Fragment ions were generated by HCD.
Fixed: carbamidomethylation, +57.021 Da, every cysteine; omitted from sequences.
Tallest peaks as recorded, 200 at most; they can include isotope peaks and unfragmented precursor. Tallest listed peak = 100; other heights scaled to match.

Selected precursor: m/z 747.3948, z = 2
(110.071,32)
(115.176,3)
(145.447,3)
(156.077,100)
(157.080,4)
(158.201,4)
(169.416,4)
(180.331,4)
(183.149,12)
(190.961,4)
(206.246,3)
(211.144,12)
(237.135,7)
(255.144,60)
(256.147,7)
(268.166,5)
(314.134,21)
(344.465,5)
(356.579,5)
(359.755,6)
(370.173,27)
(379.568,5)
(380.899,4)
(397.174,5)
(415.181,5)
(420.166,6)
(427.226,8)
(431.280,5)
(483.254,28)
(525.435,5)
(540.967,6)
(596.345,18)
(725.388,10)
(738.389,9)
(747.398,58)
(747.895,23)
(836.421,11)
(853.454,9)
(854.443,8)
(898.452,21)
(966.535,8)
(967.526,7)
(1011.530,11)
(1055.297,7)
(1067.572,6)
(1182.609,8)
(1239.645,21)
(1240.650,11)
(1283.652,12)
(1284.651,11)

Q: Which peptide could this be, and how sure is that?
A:
1) LPTDTLQELLDVH (99%)

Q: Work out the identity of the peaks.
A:
* 110.071 = immonium H
* 156.077 = y1
* 157.080 = y1 isotope
* 183.149 = a2
* 211.144 = b2
* 237.135 = y2-H2O
* 255.144 = y2
* 256.147 = y2 isotope
* 314.134 = internal PTD
* 370.173 = y3
* 415.181 = internal PTDT
* 427.226 = b4
* 483.254 = y4
* 596.345 = y5
* 725.388 = y6
* 738.389 = precursor-H2O 2+
* 747.398 = precursor 2+
* 747.895 = precursor 2+ isotope
* 836.421 = y7-NH3
* 853.454 = y7
* 898.452 = b8
* 966.535 = y8
* 1011.530 = b9
* 1067.572 = y9
* 1182.609 = y10
* 1239.645 = b11
* 1240.650 = b11 isotope
* 1283.652 = y11
* 1284.651 = y11 isotope

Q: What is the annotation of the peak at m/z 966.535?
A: The peak at m/z 966.535 is assigned to y8, which represents the last 8 residues (LQELLDVH), charge 1+.

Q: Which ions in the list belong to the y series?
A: y1, y2, y3, y4, y5, y6, y7, y8, y9, y10 and y11.

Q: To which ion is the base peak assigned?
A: m/z 156.077 is identified as y1, representing the last residue (H), charge 1+.